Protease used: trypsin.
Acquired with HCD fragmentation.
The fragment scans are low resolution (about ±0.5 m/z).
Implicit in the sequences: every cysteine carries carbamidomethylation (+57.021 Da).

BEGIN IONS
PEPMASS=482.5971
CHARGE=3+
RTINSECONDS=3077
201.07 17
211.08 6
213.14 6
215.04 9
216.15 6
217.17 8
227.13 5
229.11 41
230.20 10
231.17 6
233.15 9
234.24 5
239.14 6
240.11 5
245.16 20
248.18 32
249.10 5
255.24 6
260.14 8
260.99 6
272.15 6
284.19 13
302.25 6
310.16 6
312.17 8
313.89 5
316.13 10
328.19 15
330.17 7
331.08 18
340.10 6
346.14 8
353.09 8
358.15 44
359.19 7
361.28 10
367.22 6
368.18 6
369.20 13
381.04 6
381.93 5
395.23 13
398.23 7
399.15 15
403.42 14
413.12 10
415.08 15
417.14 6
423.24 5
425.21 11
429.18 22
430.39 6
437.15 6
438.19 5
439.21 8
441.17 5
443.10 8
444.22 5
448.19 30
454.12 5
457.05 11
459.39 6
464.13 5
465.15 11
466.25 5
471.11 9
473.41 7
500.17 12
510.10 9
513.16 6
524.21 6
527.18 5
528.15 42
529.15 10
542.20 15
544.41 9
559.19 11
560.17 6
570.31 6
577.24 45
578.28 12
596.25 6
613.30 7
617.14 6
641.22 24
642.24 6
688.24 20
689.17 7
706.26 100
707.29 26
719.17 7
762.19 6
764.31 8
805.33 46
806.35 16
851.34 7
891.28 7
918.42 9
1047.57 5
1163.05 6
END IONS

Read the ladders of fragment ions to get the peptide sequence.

The precursor ion at m/z 482.5971 carries charge 3+, so its neutral mass is 1444.769 Da.

y series, C-terminal end first, starting from the mass of water plus a proton (19.018):
y2 248.18: +229.16 = possibly D + N, or K/Q + T (order not shown)
y3 361.28: +113.10 = L/I
y4 448.19: +86.91 = S
y5 577.24: +129.05 = E
y6 706.26: +129.02 = E
y7 805.33: +99.07 = V
y8 918.42: +113.09 = L/I
y9 1047.57: +129.15 = E
Gap from the last y ion to MH+: 398.21 = a gap, left open

Reading from the N-terminal end, the b series starts at a proton (1.007):
b(n) 284.19: +283.18 = possibly P + W (order not shown)
b(n) 399.15: +114.96 = D
b(n) 528.15: +129.00 = E

That gives [283.18]DELVEESL[229.16]; these steps do not settle the rest. L stands for leucine or isoleucine, which have the same mass.

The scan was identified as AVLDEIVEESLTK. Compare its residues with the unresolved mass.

283.18 = AVL (calculated 283.190)
229.16 = TK (calculated 229.143)
Peptide mass: 1444.766 Da (calculated).

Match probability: 0.99
Fragment ions:
* 248.18 = y2 +TK
* 361.28 = y3 +L
* 448.19 = y4 +S
* 577.24 = y5 +E
* 706.26 = y6 +E
* 805.33 = y7 +V
* 403.42 = y7++
* 918.42 = y8 +I
* 1047.57 = y9 +E
* 524.21 = y9++
* 284.19 = b3 +AVL
* 399.15 = b4 +D
* 528.15 = b5 +E
* 559.19 = y5-H2O
* 510.10 = b5-H2O
* 851.34 = b8-H2O
* 500.17 = a5 or b9++
* 641.22 = b6 or b12-H2O++
* 688.24 = y6-H2O or y12++
* 529.15 = b5 isotope
* 578.28 = y5 isotope
* 707.29 = y6 isotope
* 806.35 = y7 isotope